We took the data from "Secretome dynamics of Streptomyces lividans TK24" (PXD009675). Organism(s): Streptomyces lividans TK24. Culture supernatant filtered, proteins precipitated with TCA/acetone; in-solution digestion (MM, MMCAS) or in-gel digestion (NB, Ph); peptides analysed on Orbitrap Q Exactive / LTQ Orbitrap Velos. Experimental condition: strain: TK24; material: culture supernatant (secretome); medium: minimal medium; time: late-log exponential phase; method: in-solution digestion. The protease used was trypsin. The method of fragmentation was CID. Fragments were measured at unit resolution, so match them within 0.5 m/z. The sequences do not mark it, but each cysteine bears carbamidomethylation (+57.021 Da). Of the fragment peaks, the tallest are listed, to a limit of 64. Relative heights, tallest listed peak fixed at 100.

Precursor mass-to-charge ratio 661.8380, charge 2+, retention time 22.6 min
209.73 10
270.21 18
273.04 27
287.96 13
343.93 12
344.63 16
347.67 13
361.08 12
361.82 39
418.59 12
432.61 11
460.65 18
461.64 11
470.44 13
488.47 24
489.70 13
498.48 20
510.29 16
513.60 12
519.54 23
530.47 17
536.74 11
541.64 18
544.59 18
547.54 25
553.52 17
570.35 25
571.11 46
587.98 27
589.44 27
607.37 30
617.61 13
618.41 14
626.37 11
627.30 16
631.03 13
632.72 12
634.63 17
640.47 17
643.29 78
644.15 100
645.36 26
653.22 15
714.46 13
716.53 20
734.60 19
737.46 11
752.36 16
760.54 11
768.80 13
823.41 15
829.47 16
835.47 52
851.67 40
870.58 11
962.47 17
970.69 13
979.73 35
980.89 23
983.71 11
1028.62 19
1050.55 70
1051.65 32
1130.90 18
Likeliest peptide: GLVAFTQSGDTAR
Assignment confidence: 0.90
Mods: none
Elemental formula: C56H91N17O20
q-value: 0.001
Species: Streptomyces lividans
Stretches of unproven order: G1-V3, A4-F5, Q7-S8, G9-R13
Matched peaks: {"270.21": "b3", "418.59": "y8(2+)", "470.44": "b5-H2O", "488.47": "b5", "519.54": "y5", "589.44": "b6 or y6-NH3", "653.22": "precursor-H2O(2+)", "716.53": "y7-H2O", "734.60": "y7", "835.47": "y8"}